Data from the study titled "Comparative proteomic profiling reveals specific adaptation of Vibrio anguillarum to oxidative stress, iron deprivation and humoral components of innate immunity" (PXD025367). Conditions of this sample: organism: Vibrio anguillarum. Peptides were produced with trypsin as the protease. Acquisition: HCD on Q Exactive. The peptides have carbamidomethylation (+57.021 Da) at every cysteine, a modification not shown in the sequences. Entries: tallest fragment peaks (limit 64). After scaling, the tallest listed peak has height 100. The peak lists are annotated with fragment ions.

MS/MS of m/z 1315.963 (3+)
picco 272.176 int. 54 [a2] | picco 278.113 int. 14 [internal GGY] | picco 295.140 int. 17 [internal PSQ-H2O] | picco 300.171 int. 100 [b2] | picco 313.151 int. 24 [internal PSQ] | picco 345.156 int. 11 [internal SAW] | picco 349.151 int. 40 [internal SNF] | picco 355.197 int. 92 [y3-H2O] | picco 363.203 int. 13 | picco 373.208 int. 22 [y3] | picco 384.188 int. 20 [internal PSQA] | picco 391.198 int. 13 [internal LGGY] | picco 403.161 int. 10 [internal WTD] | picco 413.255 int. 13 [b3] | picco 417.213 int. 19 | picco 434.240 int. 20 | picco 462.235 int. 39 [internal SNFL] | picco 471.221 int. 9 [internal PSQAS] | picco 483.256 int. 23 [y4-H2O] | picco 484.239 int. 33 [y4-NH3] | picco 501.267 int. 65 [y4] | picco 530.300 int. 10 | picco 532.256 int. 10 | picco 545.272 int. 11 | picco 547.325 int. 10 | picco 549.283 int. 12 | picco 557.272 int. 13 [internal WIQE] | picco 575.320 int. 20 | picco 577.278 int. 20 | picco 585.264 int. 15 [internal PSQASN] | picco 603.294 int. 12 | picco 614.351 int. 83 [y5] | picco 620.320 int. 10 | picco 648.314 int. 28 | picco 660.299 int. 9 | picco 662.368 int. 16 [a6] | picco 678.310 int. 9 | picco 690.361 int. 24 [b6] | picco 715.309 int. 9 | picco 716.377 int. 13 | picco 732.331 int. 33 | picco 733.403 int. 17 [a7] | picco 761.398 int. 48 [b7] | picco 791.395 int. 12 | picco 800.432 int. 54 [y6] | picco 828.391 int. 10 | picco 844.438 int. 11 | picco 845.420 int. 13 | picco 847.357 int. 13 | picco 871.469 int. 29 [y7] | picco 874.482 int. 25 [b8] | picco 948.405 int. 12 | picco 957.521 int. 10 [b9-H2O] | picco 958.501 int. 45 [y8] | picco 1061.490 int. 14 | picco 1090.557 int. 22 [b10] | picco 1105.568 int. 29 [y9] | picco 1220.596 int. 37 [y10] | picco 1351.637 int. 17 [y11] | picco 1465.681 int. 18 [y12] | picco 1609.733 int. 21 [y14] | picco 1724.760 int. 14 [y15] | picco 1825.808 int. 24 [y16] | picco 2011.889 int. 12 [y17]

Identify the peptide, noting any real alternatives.
IWLGGYALTDPSQASNFLWTDGSNMDFSAWIQEPK (fairly confident, 90%)

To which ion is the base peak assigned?
m/z 300.171, ion b2, the first 2 residues (IW), charge 1+.